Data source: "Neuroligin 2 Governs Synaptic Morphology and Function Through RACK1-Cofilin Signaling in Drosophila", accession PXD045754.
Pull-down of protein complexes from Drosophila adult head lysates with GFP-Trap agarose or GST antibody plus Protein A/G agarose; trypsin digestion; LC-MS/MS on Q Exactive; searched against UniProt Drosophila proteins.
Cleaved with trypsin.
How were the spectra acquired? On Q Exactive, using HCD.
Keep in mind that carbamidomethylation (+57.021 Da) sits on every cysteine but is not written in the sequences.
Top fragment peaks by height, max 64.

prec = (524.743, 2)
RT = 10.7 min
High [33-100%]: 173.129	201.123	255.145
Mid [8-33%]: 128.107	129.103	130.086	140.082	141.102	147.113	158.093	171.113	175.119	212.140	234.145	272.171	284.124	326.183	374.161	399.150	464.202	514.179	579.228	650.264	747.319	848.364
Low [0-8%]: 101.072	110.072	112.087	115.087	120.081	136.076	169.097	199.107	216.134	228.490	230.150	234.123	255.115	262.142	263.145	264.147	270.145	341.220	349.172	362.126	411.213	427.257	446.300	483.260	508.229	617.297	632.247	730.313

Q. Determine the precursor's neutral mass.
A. With 1.00728 as the proton mass, (m/z − 1.00728) × 2 = 1047.471 Da.

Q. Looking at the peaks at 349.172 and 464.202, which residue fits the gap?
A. A gap of 115.030 fits aspartate (D), residue mass 115.027.

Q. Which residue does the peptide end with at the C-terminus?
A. Lysine, written K.

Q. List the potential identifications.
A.
1) TVTPADDDSK (high)

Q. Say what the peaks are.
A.
129.103	y1-H2O
130.086	y1-NH3
141.102	internal-PA-CO
147.113	y1
169.097	internal-PA
171.113	internal-TP-CO
173.129	a2
199.107	internal-TP
201.123	b2
216.134	y2-H2O
234.145	y2
270.145	internal-TPA
284.124	internal-PAD
349.172	y3
374.161	y7(2+)
399.150	internal-PADD
464.202	y4
514.179	internal-PADDD
579.228	y5
632.247	y6-H2O
650.264	y6
747.319	y7
848.364	y8

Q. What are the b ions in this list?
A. b2.